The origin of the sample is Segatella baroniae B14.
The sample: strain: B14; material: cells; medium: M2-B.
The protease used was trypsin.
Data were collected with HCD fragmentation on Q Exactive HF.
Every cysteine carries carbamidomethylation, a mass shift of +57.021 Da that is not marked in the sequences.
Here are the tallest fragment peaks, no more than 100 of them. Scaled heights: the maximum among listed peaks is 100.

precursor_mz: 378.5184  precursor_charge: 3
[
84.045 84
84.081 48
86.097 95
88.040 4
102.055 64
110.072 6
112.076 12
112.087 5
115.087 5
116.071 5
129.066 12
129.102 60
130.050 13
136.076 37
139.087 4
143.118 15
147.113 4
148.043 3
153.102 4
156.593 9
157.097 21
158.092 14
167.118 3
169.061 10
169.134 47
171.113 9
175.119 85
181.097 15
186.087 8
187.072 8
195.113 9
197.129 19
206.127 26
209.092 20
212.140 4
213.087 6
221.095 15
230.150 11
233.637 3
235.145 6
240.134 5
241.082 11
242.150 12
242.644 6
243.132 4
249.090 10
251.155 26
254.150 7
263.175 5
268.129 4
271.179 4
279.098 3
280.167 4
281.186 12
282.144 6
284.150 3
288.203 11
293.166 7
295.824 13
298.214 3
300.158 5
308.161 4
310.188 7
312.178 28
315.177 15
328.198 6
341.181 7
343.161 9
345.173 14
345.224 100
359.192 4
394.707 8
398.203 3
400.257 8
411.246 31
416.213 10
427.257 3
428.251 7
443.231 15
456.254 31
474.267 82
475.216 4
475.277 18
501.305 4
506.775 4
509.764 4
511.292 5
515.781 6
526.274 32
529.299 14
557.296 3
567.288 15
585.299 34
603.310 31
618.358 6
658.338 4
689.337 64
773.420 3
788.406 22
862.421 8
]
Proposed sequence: M[+15.9949]TPVYDVHR, 99%
Modified residues: oxidation on M1
Molecular formula: C49H76N14O15S
Error: -0.1 ppm
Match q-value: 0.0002
Species: Segatella baroniae
Precursor neutral mass: 1132.533 Da
Order not fixed by the main ion series: M1-T2
Peak identities:
175.119 → y1
689.337 → y5
136.076 → imm. Y
526.274 → y4
411.246 → y3
312.178 → y2
206.127 → y3^2
788.406 → y6
443.231 → y7^2
221.095 → a2
158.092 → y1-NH3
345.173 → y5^2
295.824 → y7^3
249.090 → b2
156.593 → y2^2
394.707 → y6^2
282.144 → b3-CH4SO
110.072 → imm. H
112.087 → imm. R-NH3
88.040 → imm. D
475.216 → internal PVYD
Apparently also in the isolation window: TKEGLEEGLR, charge 3, m/z 377.87; its peaks: b2 230.150, y2 288.203, y3 345.224, b3 359.192, b4 416.213, y4 474.267, b5 529.299, y5 603.310, b6 658.338, y7 773.420